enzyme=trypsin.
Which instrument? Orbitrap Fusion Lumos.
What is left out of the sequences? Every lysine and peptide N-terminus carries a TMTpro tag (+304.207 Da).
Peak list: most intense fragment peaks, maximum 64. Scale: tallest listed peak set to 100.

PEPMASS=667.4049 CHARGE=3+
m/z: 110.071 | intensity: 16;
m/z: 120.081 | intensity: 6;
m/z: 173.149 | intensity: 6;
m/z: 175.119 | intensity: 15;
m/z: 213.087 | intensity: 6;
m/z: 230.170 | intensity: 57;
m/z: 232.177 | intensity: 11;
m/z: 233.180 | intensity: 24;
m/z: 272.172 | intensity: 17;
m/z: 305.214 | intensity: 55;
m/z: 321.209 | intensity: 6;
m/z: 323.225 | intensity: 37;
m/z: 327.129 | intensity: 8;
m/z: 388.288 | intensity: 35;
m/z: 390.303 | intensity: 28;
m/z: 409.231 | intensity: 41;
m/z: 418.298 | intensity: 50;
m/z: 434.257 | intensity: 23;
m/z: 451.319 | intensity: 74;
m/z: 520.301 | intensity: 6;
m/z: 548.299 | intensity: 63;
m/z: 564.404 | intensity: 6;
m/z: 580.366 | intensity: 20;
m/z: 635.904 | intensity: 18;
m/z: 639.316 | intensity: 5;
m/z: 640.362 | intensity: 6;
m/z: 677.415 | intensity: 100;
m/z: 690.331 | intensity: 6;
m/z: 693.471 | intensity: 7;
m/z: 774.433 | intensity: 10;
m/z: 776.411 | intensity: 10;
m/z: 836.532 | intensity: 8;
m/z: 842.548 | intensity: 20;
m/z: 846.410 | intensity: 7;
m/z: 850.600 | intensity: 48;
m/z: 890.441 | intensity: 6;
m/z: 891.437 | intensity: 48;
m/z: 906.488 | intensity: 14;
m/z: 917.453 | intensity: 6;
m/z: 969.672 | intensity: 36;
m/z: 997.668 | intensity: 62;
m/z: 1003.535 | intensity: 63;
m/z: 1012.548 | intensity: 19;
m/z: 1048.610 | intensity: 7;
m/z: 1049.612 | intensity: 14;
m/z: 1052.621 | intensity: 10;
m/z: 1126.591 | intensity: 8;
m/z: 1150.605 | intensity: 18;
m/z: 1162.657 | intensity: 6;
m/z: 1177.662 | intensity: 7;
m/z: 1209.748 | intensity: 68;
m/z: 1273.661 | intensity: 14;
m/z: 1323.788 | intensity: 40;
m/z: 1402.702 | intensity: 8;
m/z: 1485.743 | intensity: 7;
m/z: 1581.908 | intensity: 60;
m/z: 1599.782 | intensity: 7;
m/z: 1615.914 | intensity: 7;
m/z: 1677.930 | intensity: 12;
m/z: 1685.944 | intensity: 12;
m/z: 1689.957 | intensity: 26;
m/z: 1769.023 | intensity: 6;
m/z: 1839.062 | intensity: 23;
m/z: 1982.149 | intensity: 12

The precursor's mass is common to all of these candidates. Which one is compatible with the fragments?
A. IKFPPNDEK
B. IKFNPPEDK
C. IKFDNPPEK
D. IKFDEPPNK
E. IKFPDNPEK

Option E.

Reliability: firm
Explained peaks: 451.319: y1, 580.366: y2, 677.415: y3, 906.488: y5, 1003.535: y6, 1150.605: y7, 418.298: b1, 850.600: b2, 997.668: b3, 1209.748: b5, 1323.788: b6, 774.433: y4-NH3, 390.303: a1, 969.672: a3, 213.087: internal-PD, 327.129: internal-PDN, 120.081: F immonium, 305.214: intact tag